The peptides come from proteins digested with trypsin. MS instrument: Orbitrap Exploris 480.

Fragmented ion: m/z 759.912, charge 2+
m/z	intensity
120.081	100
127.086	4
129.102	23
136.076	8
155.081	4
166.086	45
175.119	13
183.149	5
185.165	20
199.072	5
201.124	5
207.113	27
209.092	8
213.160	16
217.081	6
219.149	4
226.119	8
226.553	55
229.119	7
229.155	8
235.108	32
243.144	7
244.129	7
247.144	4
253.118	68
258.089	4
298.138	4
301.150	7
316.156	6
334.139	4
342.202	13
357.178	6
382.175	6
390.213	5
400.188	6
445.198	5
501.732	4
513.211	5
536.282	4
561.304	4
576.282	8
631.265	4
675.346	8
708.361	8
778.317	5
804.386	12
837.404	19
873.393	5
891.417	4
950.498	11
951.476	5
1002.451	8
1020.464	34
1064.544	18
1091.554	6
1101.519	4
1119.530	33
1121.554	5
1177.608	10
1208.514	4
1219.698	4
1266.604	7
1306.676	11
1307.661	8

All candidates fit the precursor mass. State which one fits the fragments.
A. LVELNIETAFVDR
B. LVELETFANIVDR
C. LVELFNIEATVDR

A, i.e. LVELNIETAFVDR. The matched b and y ions number 10 for A, 6 for B and 7 for C.

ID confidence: almost certain
Peak identities:
  175.119 y1
  536.282 y4
  708.361 y6
  837.404 y7
  950.498 y8
  1064.544 y9
  1177.608 y10
  1306.676 y11
  213.160 b2
  342.202 b3
  185.165 a2
  357.178 internal-ELN
  120.081 imm F